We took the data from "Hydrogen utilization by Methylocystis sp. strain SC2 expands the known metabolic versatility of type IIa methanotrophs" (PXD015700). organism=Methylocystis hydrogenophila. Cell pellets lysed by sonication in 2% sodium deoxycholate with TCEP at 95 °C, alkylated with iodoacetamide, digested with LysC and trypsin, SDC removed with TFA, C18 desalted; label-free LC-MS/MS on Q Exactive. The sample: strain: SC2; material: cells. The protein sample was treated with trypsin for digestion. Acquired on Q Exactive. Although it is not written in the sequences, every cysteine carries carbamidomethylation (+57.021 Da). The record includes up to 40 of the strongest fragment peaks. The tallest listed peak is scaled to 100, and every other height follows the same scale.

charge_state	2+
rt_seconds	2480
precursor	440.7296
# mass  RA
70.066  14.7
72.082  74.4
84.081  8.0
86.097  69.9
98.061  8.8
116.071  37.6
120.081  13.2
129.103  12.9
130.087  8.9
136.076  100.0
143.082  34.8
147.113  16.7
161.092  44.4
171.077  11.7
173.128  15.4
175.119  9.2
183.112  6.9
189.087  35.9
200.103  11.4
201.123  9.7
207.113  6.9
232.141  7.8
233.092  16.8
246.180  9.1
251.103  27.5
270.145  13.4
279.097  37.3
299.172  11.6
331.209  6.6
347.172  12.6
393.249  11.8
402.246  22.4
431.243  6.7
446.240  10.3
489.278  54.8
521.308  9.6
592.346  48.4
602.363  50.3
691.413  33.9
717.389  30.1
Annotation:
m/z 72.082: immonium V
m/z 86.097: immonium L/I
m/z 136.076: immonium Y
m/z 173.128: int(LS-CO)
m/z 175.119: y1
m/z 183.112: int(LS-H2O)
m/z 201.123: int(LS)
m/z 232.141: y2
m/z 251.103: a2
m/z 279.097: b2
m/z 331.209: y3
m/z 402.246: y4
m/z 489.278: y5
m/z 602.363: y6
m/z 717.389: y7
Best candidate: YDLSAVGR
ID confidence: 99%
Could also be: none in contention
Chemical formula: C38H61N11O13
Matched intensity: 54%
Bonds covered: 7 of 7
Observed mass: 879.445 Da
Probable second peptide in the scan: STVAQFVK [z=2] - y1 147.113, b2 189.087, y2 246.180, y3 393.249, y4 521.308, y5 592.346, y6 691.413